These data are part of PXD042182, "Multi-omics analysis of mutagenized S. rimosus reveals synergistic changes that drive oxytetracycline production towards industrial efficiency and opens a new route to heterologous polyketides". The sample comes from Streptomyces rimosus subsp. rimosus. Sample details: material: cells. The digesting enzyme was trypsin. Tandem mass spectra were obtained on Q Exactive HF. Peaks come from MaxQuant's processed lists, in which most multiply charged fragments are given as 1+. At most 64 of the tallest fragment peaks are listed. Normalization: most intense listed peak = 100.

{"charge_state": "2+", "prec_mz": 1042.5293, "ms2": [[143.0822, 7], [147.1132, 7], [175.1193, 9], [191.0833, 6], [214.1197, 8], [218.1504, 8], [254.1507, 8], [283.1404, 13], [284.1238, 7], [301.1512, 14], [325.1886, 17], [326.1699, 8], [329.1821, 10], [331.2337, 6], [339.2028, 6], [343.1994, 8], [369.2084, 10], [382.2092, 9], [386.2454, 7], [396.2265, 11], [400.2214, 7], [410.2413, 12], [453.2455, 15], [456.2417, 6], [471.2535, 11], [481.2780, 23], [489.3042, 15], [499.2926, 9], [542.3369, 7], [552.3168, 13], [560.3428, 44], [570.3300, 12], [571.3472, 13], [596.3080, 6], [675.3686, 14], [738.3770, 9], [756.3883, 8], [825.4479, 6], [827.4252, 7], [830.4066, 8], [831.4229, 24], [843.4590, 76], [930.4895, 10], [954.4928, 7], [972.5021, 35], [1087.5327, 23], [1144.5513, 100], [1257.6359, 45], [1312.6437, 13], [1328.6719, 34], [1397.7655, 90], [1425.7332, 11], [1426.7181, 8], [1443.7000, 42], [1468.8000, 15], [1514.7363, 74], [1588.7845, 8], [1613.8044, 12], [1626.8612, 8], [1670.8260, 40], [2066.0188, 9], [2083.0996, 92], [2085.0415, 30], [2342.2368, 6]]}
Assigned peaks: 147.11 y1 +K, 218.15 y2 +A, 331.23 y3 +L, 489.30 y5 +GT, 560.34 y6 +A, 675.37 y7 +D, 843.46 y9 +PA, 972.50 y10 +E, 1087.53 y11 +D, 1144.55 y12 +G, 1257.64 y13 +L, 1328.67 y14 +A, 1443.70 y15 +D, 1514.74 y16 +A, 1613.80 y17 +V, 1670.83 y18 +G, 143.08 b2 +AA, 214.12 b3 +A, 301.15 b4 +S, 471.25 b6 +LG, 570.33 b7 +V, 756.39 b9 +AD, 827.43 b10 +A, 825.45 y9-H2O, 954.49 y10-H2O, 283.14 b4-H2O, 396.23 b5-H2O, 453.25 b6-H2O, 552.32 b7-H2O, 738.38 b9-H2O, 284.12 internal-PAD, 329.18 internal-ASLG, 343.20 internal-AASL
What it could be: {"AAASLGVADALGDEPADAGTLAK": 0.99}
Elemental formula: C88H146N24O34; Calculated monoisotopic mass: 2083.0433 Da; Intensity explained: 60%; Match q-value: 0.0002; Protein's organism: Streptomyces rimosus; Precursor neutral mass: 2083.044 Da